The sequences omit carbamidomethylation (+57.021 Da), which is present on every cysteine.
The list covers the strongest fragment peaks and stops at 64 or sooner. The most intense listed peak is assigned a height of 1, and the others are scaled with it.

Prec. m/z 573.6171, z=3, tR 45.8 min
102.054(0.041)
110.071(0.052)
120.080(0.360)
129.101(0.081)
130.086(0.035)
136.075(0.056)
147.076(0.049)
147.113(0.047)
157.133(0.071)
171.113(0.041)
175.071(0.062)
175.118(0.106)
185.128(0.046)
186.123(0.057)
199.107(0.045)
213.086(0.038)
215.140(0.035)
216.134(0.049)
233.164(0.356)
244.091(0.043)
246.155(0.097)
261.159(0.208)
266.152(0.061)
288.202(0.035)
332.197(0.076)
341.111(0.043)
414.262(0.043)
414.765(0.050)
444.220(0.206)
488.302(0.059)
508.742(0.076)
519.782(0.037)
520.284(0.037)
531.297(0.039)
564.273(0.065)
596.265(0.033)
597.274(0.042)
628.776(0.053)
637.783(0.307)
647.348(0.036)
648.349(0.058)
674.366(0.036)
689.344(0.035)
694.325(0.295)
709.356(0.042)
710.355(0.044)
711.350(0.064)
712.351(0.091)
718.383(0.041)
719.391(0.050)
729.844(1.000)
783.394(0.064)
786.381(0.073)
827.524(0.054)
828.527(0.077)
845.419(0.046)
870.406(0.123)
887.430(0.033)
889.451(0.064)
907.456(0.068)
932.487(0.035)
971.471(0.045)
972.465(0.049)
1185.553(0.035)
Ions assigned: {"immonium E": 102.054, "immonium F": 120.080, "int. LA-CO": 157.133, "y_1": 175.118, "int. LA": 185.128, "a_2": 233.164, "y_2": 246.155, "b_2": 261.159, "y_4++": 266.152, "b_3": 332.197, "y_8++": 444.220, "y_9++": 508.742, "y_4": 531.297, "y_11-H2O++": 628.776, "y_11++": 637.783, "y_12++": 694.325, "y_13++": 729.844, "y_14++": 786.381, "y_8-NH3": 870.406, "y_8": 887.430}
Suggested sequence: FLALEEEPSGDREAR
Confidence: 0.99
Mods: none
Calculated mass: 1717.8271 Da
Share of listed intensity explained: 63%
Bond coverage: 9 of 14
Observed mass: 1717.829 Da

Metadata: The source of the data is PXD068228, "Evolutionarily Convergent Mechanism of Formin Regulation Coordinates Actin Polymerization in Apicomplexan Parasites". Biological source: Toxoplasma gondii ME49. Sample details: strain: ME49; extract: in-gel tryptic digest. Protease used: trypsin. The data come from Orbitrap Eclipse.